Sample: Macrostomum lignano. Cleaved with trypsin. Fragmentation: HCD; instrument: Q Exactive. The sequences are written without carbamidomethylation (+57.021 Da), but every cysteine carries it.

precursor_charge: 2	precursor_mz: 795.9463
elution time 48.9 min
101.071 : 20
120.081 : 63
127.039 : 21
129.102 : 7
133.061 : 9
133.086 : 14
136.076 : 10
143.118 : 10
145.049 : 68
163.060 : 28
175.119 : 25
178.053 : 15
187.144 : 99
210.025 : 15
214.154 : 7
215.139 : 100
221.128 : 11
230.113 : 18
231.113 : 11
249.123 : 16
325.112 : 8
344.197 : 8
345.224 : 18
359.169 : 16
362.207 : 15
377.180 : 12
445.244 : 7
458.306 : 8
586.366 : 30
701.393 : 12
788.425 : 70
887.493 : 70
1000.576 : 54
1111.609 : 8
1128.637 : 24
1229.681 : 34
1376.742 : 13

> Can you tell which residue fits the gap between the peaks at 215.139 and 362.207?
The peaks are 147.068 apart, matching phenylalanine (F) with residue mass 147.068.

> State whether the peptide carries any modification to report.
The answer is no.

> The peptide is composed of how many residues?
Length: 14 residues.

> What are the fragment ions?
y1 = 175.119, y3 = 345.224, y4 = 458.306, y5 = 586.366, y6 = 701.393, y7 = 788.425, y8 = 887.493, y9 = 1000.576, y10 = 1128.637, y11 = 1229.681, y12 = 1376.742, b2 = 215.139, b3 = 362.207, y10-NH3 = 1111.609, b3-H2O = 344.197, b4-H2O = 445.244, a2 = 187.144, internal FT-CO = 221.128, internal TQ = 230.113, internal FT-H2O = 231.113, internal FT = 249.123, internal FTQ-H2O = 359.169, internal FTQ = 377.180, Q immonium = 101.071, F immonium = 120.081

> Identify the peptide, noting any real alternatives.
TLFTQLVSDQLGLR
Assignment confidence: confident, 99%

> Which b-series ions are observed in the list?
b2 and b3.